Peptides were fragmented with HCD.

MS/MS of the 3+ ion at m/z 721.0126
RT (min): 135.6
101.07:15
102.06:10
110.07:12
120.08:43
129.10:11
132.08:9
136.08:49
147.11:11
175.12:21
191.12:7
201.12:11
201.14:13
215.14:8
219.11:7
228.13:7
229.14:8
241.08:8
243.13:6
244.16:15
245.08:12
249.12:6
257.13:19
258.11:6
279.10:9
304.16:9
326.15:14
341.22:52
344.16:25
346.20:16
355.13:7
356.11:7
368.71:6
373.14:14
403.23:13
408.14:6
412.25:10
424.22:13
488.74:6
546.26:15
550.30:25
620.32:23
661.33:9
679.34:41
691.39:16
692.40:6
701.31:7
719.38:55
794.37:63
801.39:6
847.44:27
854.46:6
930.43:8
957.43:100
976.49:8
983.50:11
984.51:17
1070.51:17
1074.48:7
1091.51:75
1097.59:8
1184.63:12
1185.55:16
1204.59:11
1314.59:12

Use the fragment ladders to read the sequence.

Precursor: m/z 721.0126; charge: 3+; neutral mass: 2160.016 Da.

y series from the C-terminal end, starting value H2O + H+ (19.018):
y1 175.12: +156.10 = R
y2 304.16: +129.04 = E
y3 403.23: +99.07 = V
y4 550.30: +147.07 = F
y5 679.34: +129.04 = E
y6 794.37: +115.03 = D
y7 957.43: +163.06 = Y
y8 1070.51: +113.08 = L/I
y9 1185.55: +115.04 = D
y10 1314.59: +129.04 = E
Interval from the last y ion to the full peptide (MH+): 846.43 = a gap, not read here

b series, N-terminal end first, starting from the mass of a proton (1.007):
b ion 620.32: +619.31 = a gap, not read here
b ion 719.38: +99.06 = V
b ion 847.44: +128.06 = Q
b ion 976.49: +129.05 = E
b ion 1091.51: +115.02 = D
b ion 1204.59: +113.08 = L/I

Partial sequence: [619.31]VQEDLYDEFVER. Each L may be isoleucine.

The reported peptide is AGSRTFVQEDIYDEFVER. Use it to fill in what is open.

- AGSRTF: calculated 619.308, observed 619.31
Whole peptide: calculated 2160.012 Da, measured 2160.016.

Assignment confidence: 0.99
Marked peaks:
101.07  a2
102.06  Imm-E
120.08  Imm-F
136.08  Imm-Y
175.12  y1
228.13  int(VQ)
245.08  int(ED)
249.12  int(TF)
258.11  int(QE)
279.10  int(YD)
304.16  y2
355.13  int(QED-18)
373.14  int(QED)
403.23  y3
408.14  int(YDE)
424.22  b8^2+
488.74  b9^2+
546.26  b10^2+
550.30  y4
620.32  b6
661.33  y5-18
679.34  y5
691.39  a7
719.38  b7
794.37  y6
847.44  b8
957.43  y7
976.49  b9
1070.51  y8
1074.48  b10-17
1091.51  b10
1185.55  y9
1204.59  b11
1314.59  y10